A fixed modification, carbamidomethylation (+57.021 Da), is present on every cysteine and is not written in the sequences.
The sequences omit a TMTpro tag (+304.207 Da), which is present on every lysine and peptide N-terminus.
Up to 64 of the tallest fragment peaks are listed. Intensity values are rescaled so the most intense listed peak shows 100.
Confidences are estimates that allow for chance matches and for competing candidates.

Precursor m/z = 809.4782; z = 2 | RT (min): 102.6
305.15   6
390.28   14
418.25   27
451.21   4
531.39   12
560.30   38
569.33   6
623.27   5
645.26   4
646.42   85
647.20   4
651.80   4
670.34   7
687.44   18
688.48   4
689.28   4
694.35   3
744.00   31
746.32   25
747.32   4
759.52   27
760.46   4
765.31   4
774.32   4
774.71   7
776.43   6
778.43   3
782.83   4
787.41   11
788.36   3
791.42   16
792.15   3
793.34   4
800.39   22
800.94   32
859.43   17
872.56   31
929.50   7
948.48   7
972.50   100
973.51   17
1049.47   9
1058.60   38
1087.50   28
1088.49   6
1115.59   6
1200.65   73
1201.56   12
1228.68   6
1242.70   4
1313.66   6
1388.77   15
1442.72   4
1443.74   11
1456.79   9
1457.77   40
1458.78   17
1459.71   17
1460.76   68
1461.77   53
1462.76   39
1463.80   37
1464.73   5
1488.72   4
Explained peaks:
ion	m/z
y(5)	560.30
y(7) +GE	746.32
y(8) +I	859.43
y(9) +L	972.50
y(10) +D	1087.50
y(11) +L	1200.65
b(1) +I	418.25
b(2) +L	531.39
b(3) +D	646.42
b(4) +L	759.52
b(5) +I	872.56
b(6) +G	929.50
b(7) +E	1058.60
b(8) +G	1115.59
b(9) +L	1228.68
b(11) +TN	1443.74
a(1)	390.28
precursor-H2O^2+	800.39
y(7) 13C	747.32
b(4) 13C	760.46
y(9) 13C	973.51
y(10) 13C	1088.49
y(11) 13C	1201.56
Peptide: ILDLIGEGLTNR - firm, 99%
PTMs: only the fixed ones
Chemical formula: C65[13C]7H125N17[15N]2O22
Theoretical neutral mass: 1616.9422 Da
Precursor mass error: -0.2 ppm
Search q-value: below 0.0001

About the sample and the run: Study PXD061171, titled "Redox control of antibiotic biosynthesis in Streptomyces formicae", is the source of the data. Origin (species): Streptomyces formicae. The proteins underwent trypsin digestion. The mass spectrometer used was Orbitrap Eclipse, with CID as the fragmentation method. The fragment scans are low resolution (about ±0.5 m/z).